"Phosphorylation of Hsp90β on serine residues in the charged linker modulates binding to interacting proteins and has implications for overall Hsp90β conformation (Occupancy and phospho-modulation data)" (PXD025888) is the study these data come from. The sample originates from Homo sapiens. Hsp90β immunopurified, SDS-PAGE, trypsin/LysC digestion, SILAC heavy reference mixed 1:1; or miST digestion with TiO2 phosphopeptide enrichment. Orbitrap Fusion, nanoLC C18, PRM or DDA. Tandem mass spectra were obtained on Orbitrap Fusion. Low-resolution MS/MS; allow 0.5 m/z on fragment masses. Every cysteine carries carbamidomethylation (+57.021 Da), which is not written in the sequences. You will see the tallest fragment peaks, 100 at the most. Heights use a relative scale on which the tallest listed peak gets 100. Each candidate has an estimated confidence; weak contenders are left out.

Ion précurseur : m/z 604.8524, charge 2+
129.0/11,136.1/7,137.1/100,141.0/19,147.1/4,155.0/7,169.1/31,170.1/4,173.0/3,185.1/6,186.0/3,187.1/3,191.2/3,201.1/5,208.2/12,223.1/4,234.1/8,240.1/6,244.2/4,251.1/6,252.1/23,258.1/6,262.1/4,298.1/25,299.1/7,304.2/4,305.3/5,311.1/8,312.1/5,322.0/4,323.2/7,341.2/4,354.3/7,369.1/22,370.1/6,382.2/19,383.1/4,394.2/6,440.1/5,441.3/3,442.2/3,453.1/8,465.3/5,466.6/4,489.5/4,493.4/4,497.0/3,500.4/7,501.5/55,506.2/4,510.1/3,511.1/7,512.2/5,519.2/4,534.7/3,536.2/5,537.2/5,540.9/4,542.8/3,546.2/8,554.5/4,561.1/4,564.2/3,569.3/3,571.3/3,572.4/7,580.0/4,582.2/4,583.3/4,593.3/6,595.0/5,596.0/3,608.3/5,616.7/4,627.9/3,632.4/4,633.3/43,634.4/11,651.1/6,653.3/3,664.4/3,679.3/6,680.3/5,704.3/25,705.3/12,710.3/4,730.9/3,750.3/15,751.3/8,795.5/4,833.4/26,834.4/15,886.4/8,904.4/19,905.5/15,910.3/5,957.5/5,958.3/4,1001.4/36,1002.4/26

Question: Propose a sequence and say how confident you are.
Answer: AK(+8.01)PAEAPAAAAPK(+8.01) - 0.99

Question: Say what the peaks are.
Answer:
- 137.1: y1-H2O
- 501.5: y11++
- 633.3: y7
- 1001.4: y11
- 833.4: y9
- 1002.4: y11 iso1
- 704.3: y8
- 252.1: y2
- 904.4: y10
- 834.4: y9 iso1
- 208.2: b2
- 705.3: y8 iso1
- 634.4: y7 iso1
- 886.4: b10
- 453.1: y10++
- 155.0: y1
- 323.2: y3
- 394.2: y4
- 465.3: y5
- 957.5: b11
- 536.2: y6